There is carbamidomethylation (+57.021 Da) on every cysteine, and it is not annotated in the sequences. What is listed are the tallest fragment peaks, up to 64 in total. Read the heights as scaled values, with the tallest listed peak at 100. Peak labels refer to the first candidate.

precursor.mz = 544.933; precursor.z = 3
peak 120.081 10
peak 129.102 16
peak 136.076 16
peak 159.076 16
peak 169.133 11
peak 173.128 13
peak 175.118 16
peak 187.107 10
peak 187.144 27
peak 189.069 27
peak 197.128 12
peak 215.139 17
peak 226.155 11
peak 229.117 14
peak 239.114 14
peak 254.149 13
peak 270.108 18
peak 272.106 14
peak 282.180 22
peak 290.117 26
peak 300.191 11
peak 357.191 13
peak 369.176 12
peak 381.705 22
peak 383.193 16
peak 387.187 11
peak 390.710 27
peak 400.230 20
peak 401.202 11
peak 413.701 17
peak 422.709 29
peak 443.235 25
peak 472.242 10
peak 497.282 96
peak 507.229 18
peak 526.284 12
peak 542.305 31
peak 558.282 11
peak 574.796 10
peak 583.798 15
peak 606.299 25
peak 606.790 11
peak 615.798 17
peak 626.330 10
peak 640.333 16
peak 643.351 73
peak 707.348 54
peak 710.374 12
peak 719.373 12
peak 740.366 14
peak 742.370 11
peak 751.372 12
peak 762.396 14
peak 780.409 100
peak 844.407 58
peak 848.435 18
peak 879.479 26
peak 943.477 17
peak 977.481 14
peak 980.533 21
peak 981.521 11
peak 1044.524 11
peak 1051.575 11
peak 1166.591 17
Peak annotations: 175.118 = y1, 507.229 = y4, 606.299 = y5, 707.348 = y6, 844.407 = y7, 422.709 = y7²⁺, 943.477 = y8, 472.242 = y8²⁺, 1044.524 = y9, 558.282 = y10²⁺, 615.798 = y11²⁺, 751.372 = y14²⁺, 189.069 = b2, 290.117 = b3, 443.235 = y4-CH4SO, 542.305 = y5-CH4SO, 643.351 = y6-CH4SO, 780.409 = y7-CH4SO, 390.710 = y7-CH4SO²⁺, 413.701 = y7-H2O²⁺, 879.479 = y8-CH4SO, 526.284 = y10-CH4SO²⁺, 1166.591 = y11-CH4SO, 583.798 = y11-CH4SO²⁺, 606.790 = y11-H2O²⁺, 719.373 = y14-CH4SO²⁺, 742.370 = y14-H2O²⁺, 272.106 = b3-H2O, 387.187 = internal GTLD, 401.202 = internal TLDA
Likeliest peptide: MGTLDATVHTVM[+15.9949]ANR, probability 99%
Modifications: oxidation on M12 | Calculated monoisotopic mass: 1631.7760 Da | Bonds covered: 12 of 14 | From protein: protein disulfide-isomerase (MEDL_3783, A0A8S3PWP0) | Position in protein: 70-84 | Measured neutral mass: 1631.777 Da | Order not shown by the fragments: M12-N14
Looks chimeric with: VSLVYGQM[+15.9949]NEPPGAR, charge 3, m/z 545.27; its peaks: 187.107 = b2, 300.191 = b3, 400.230 = y4, 497.282 = y5, 740.366 = y7

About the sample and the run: Biological source: Mytilus edulis. Experimental condition: material: digestive gland mitochondria; extract: phosphoprotein enrichment; treatment: hypoxia-reoxygenation (10 min anoxia, 15 min reoxygenation). Protein cleavage by trypsin. The experiment used Q Exactive as its mass spectrometer.